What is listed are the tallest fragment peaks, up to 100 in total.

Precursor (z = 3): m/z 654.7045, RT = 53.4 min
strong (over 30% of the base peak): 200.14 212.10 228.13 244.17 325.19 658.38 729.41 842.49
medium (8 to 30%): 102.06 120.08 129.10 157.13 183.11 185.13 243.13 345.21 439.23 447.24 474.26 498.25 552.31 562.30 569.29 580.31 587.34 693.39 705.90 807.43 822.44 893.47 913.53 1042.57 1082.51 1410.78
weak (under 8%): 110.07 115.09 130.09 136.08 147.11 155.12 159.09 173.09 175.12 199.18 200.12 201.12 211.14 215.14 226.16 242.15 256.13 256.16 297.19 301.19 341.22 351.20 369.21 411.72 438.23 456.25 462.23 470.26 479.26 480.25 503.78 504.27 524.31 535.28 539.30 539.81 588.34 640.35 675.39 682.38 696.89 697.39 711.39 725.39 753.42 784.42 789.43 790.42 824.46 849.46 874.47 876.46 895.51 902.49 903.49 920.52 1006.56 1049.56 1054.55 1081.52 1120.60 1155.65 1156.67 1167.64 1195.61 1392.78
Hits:
- NLPNIPGTIEALAALETPK - 99%
PTMs: none
Elemental formula: C88H148N22O28
Calculated monoisotopic mass: 1961.0833 Da
Mass error: +4.2 ppm
Matched intensity: 72%
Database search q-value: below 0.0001
Source protein: Glutamine synthetase catalytic region (Amuc_1258, B2URJ8)
Residues: 542-560
Species: Akkermansia muciniphila
Peak labels: 102.06 (imm(E)); 129.10 (y1-18); 130.09 (y1-17); 147.11 (y1); 157.13 (int. AL-28); 185.13 (int. AL); 200.14 (a2); 211.14 (int. LP); 212.10 (int. PN); 215.14 (int. TI); 226.16 (y2-18); 228.13 (b2); 243.13 (int. IE); 244.17 (y2); 256.13 (int. PGT); 256.16 (int. ALA); 297.19 (a3); 325.19 (b3); 345.21 (y3); 369.21 (int. IPGT); 439.23 (b4); 456.25 (y4-18); 474.26 (y4); 479.26 (int. PNIPG); 498.25 (int. PGTIE); 524.31 (a5); 552.31 (b5); 569.29 (int. PGTIEA); 587.34 (y5); 658.38 (y6); 696.89 (y14-18^2); 697.39 (y14-18^2 13C); 705.90 (y14^2); 729.41 (y7); 789.43 (b8-18); 807.43 (b8); 842.49 (y8); 903.49 (b9-17); 913.53 (y9); 920.52 (b9); 1042.57 (y10); 1049.56 (b10); 1120.60 (b11); 1155.65 (y11); 1392.78 (y14-18); 1410.78 (y14)

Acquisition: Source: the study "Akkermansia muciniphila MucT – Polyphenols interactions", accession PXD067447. Species of origin: Akkermansia muciniphila ATCC BAA-835. Sample conditions: strain: MucT (ATCC BAA-835); material: cells; medium: basal medium; treatment: vehicle control; time: 21 h. Digestion enzyme: trypsin. Mass spectrometer Orbitrap Exploris 480, fragmentation HCD.